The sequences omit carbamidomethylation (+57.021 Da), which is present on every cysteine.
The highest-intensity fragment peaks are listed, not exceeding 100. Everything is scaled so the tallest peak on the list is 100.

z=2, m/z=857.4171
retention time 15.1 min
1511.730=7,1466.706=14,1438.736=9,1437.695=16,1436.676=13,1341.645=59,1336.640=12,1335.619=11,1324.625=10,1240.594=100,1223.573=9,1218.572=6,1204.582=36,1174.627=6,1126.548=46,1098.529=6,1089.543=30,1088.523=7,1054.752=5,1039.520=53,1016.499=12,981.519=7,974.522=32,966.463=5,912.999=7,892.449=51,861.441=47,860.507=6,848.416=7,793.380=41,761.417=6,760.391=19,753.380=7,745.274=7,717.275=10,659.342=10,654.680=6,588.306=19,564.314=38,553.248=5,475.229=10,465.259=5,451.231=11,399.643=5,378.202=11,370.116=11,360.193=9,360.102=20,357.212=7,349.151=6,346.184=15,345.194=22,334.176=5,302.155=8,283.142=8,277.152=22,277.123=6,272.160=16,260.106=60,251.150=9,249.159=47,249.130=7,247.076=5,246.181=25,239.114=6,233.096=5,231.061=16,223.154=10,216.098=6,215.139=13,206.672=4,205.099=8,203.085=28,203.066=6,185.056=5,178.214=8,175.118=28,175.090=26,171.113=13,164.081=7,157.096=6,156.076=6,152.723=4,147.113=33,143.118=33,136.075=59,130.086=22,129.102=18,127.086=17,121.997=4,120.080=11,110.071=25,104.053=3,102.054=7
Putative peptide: AMGITNSFVNDIFER
Match confidence: 99%
Modified residues: none; Chemical formula: C75H116N20O24S; Matched intensity: 41%; Bond coverage: 11 of 14; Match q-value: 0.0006
Assignments:
ion	m/z
imm(E)	102.054
imm(M)	104.053
imm(F)	120.080
a2	175.090
y1	175.118
b2	203.085
b3	260.106
int(GIT)	272.160
int(MGI)	302.155
int(SFV)	334.176
int(NSF)	349.151
y3	451.231
y4	564.314
y6	793.380
precursor-18^2+	848.416
y7	892.449
y8	1039.520
y9	1126.548
y10-17	1223.573
y10	1240.594
y11-17	1324.625
y11	1341.645
y12-17	1437.695
y13	1511.730

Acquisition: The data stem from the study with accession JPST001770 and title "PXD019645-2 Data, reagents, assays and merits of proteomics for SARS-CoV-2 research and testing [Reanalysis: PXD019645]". The sample was digested using trypsin. Spectra from Orbitrap Fusion Lumos.